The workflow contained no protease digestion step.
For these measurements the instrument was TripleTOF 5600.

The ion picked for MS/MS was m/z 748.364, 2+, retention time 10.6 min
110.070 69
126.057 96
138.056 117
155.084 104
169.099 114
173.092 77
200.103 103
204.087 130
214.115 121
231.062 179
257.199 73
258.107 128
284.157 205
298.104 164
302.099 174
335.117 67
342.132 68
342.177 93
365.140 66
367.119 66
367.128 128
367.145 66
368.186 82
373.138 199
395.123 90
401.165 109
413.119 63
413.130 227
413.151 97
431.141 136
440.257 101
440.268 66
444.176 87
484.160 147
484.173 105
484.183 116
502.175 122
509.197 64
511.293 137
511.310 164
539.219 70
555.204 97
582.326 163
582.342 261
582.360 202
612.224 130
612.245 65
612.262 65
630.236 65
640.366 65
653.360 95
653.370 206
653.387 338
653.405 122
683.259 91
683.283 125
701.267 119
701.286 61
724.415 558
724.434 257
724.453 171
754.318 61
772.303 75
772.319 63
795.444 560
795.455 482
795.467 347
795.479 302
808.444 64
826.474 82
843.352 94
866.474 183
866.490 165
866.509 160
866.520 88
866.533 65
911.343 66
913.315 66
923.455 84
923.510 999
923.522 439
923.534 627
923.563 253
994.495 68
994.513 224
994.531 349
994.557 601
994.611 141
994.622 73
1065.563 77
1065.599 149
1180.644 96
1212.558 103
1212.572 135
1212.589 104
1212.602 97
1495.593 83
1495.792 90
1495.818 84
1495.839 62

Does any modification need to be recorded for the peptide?
Modifications to report: none.

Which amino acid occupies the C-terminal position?
P = proline.

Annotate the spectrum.
284.16 is y(3) +PAP, 440.26 is y(4) +R, 511.29 is y(5) +A, 582.34 is y(6) +A, 653.37 is y(7) +A, 724.42 is y(8) +A, 795.44 is y(9) +A, 866.49 is y(10) +A, 923.51 is y(11) +G, 994.53 is y(12) +A, 1065.56 is y(13) +A, 431.14 is b(4), 502.18 is b(5) +A, 630.24 is b(7) +AG, 701.27 is b(8) +A, 772.30 is b(9) +A, 843.35 is b(10) +A, 1212.56 is b(14), 298.10 is b(3)-H2O, 413.13 is b(4)-H2O, 484.17 is b(5)-H2O, 555.20 is b(6)-H2O, 612.22 is b(7)-H2O, 683.26 is b(8)-H2O, 173.09 is a(2), 200.10 is int(AAG), 258.11 is int(DAA), 302.10 is int(ADD)

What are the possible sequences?
EADDAAGAAAAAARPAP, confident

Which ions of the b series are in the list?
b4, b5, b7, b8, b9, b10 and b14.